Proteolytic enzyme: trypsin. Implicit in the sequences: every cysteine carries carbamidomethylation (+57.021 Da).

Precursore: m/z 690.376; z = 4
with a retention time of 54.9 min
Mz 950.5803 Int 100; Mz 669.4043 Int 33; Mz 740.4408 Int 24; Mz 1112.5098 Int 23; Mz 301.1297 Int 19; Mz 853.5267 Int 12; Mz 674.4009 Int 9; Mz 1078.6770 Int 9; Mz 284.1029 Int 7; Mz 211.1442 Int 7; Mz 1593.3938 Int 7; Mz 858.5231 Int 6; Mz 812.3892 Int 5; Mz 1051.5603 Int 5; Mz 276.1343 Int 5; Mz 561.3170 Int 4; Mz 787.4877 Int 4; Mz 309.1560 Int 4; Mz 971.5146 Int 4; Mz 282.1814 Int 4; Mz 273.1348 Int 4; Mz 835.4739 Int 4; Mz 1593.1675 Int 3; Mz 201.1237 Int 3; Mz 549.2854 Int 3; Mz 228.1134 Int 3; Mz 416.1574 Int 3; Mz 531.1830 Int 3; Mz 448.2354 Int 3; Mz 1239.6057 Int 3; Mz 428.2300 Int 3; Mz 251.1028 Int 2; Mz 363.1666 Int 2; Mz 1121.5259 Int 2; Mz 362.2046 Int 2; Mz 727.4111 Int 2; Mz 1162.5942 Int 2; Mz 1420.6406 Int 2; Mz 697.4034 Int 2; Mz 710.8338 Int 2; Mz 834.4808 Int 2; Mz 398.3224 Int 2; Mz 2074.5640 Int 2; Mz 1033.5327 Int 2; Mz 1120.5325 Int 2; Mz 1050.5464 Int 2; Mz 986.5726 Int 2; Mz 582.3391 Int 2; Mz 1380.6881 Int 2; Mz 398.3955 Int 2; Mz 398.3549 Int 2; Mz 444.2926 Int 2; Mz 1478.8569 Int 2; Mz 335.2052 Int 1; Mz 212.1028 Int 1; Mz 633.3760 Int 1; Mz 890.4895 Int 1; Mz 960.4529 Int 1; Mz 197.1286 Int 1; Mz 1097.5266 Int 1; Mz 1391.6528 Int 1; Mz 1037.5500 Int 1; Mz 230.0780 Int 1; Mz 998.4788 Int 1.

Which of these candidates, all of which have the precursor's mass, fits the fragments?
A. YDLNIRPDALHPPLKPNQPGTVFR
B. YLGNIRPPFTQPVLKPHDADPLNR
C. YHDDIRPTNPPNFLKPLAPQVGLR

Result: C, YHDDIRPTNPPNFLKPLAPQVGLR. The matched b and y ions number 0 for A, 2 for B and 13 for C.

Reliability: almost certain
Fragment ions:
444.2926 → y4
669.4043 → y6
335.2052 → y6(2+)
740.4408 → y7
853.5267 → y8
950.5803 → y9
1078.6770 → y10
301.1297 → b2
416.1574 → b3
531.1830 → b4
998.4788 → b8
1112.5098 → b9
710.8338 → b12(2+)
273.1348 → a2
211.1442 → int PL
212.1028 → int NP
282.1814 → int PLA
309.1560 → int NPP
697.4034 → int PPNFLK